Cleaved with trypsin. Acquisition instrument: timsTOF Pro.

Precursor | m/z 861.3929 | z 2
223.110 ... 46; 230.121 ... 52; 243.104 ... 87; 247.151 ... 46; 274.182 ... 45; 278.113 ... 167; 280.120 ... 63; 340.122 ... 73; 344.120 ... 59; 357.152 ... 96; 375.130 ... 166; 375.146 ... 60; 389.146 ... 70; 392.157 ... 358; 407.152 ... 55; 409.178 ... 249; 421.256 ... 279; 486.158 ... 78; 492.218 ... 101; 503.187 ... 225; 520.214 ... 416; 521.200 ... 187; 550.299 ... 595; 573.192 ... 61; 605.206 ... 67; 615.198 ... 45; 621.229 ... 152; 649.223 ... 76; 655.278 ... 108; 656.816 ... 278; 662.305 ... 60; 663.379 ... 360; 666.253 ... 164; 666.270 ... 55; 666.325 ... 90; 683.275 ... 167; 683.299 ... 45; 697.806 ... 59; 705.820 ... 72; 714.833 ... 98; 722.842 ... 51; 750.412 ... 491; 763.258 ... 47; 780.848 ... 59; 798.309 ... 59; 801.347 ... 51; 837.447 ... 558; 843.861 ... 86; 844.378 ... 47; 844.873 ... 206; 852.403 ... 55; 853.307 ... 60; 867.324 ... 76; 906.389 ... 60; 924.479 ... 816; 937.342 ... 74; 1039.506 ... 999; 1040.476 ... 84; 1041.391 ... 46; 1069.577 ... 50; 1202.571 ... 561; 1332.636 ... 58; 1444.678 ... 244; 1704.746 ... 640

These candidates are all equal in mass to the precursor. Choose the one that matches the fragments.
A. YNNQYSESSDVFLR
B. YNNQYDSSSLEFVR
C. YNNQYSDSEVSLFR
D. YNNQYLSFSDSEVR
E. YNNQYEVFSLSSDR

Answer: B

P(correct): 0.99
Ions assigned:
274.182,y2
278.113,b2
357.152,int NNQ
375.130,b3-NH3
392.157,b3
421.256,y3
492.218,a4
503.187,b4-NH3
520.214,b4
521.200,int NQYD
550.299,y4
656.816,y11-H2O++
663.379,y5
666.253,b5-NH3
683.275,b5
722.842,y12++
750.412,y6
798.309,b6
837.447,y7
867.324,b7-H2O
924.479,y8
1039.506,y9
1041.391,b9-H2O
1202.571,y10
1444.678,y12